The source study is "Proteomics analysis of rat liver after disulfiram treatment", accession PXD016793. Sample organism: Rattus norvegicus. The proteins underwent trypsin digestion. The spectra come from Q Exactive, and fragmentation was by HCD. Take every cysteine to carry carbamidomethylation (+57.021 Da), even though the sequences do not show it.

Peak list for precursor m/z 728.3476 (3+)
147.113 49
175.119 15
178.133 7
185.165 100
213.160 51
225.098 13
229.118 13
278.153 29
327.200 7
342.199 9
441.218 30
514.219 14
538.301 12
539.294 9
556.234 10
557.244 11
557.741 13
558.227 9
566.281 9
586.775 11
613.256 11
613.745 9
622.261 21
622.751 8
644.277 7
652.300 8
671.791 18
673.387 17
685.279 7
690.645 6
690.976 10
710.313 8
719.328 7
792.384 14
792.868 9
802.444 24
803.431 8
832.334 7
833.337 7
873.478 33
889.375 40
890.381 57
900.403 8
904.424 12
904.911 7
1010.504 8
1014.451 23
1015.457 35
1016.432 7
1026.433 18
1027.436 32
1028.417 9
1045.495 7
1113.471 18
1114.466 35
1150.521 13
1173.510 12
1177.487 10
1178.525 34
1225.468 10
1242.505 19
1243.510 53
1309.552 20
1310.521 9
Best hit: LN[+0.9840]FSHGSHEYHAESIANIR [90%]
Modifications: deamidation on N2; Elemental formula: C95H139N29O31; Error: +0.8 ppm; Backbone bonds with an ion: 8 of 18; Neutral mass: 2182.021 Da
Peak identities:
mz,ion
175.12,y1+
229.12,b2+
673.39,y6+
792.38,y14++
802.44,y7+
873.48,y8+
904.42,y16++
1173.51,b10+